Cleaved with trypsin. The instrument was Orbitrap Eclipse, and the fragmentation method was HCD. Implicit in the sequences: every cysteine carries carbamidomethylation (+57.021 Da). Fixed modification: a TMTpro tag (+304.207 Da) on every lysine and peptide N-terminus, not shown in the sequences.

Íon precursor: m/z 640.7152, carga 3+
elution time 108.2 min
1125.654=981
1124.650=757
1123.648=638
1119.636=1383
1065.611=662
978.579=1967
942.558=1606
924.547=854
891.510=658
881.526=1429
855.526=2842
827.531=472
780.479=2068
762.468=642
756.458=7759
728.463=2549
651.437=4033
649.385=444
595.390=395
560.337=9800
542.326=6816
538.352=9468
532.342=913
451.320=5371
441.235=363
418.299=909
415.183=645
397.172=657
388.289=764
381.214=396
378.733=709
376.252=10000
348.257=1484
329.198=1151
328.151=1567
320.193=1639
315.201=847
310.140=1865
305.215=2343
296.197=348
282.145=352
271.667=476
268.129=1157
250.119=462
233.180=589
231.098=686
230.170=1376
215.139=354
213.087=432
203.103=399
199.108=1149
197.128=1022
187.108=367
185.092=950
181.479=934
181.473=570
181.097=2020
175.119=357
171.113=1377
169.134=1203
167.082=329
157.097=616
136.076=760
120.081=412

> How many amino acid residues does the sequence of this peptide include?
13 residues in total.

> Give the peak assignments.
451.320: y1 | 538.352: y2 | 651.437: y3 | 780.479: y4 | 881.526: y5 | 978.579: y6 | 1065.611: y7 | 376.252: b1 | 560.337: b3 | 756.458: b5 | 855.526: b6 | 942.558: b7 | 762.468: y4-18 | 542.326: b3-18 | 924.547: b7-18 | 348.257: a1 | 532.342: a3 | 728.463: a5 | 827.531: a6 | 157.097: PS-28 internal | 167.082: PS-18 internal | 169.134: PV-28 internal | 171.113: PT-28 internal | 181.097: PT-18 internal | 185.092: PS internal | 187.108: VS internal | 197.128: PV internal | 199.108: PT internal | 203.103: TE-28 internal | 213.087: TE-18 internal | 231.098: TE internal | 282.145: PSP internal | 296.197: PVV internal | 310.140: PTE-18 internal | 328.151: PTE internal | 381.214: PSPV internal | 415.183: SPTE internal | 441.235: PTEL internal | 305.215: whole tag

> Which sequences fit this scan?
APSPVVSPTELSK [high]